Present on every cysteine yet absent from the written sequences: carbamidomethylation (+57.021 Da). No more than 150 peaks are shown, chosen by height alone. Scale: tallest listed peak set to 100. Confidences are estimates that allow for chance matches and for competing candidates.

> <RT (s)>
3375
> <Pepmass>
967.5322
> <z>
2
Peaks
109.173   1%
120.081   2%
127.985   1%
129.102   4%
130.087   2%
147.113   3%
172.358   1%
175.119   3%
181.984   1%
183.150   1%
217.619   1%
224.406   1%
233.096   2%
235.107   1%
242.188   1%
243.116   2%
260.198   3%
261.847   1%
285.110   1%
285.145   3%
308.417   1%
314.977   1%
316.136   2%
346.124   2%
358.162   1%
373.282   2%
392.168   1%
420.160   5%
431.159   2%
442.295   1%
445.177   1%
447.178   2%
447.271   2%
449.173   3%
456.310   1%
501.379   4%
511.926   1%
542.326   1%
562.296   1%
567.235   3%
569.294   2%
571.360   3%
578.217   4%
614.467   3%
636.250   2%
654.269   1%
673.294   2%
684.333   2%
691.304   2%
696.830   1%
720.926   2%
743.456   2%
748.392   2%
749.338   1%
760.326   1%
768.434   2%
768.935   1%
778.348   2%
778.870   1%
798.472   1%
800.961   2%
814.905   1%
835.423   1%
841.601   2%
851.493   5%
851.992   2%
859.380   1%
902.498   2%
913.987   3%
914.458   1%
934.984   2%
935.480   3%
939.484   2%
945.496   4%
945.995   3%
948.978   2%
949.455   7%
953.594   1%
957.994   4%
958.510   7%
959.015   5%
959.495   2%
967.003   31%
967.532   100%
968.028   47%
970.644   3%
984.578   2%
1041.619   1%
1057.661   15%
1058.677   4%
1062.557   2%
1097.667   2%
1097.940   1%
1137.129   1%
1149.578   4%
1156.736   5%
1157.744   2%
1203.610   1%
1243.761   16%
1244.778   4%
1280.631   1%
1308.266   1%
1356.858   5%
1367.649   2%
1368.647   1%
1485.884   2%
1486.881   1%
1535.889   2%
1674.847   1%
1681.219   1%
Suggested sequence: MTTDELSVSENILKLLK
Posterior probability: 0.99
Modified residues: none | Molecular formula: C84H148N20O29S | Matched intensity: 63% | Cleavages seen: 14 of 16 | Observed mass: 1933.050 Da | Residues the ladder does not order: M1-T2, N11-I12
Annotated peaks: 129.102 = y1-18; 130.087 = y1-17; 147.113 = y1; 233.096 = b2; 242.188 = y2-18; 260.198 = y2; 316.136 = b3-18; 346.124 = internal TDE; 358.162 = internal DEL; 373.282 = y3; 431.159 = b4-18; 447.178 = internal TTDE; 449.173 = b4; 501.379 = y4; 578.217 = b5; 614.467 = y5; 673.294 = b6-18; 691.304 = b6; 743.456 = y13^2; 760.326 = b7-18; 778.348 = b7; 800.961 = y14^2; 841.601 = y7; 851.493 = y15^2; 851.992 = y15^2 13C; 859.380 = b8-18; 953.594 = y8-17; 958.510 = p-18^2; 959.015 = p-18^2 13C; 967.532 = p^2; 968.028 = p^2 13C; 970.644 = y8; 1057.661 = y9; 1156.736 = y10; 1157.744 = y10 13C; 1243.761 = y11; 1356.858 = y12; 1485.884 = y13; 1486.881 = y13 13C; 1674.847 = b15

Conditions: Sample details: run type: standard. Ions fragmented via HCD. The sample consists of synthetic peptides.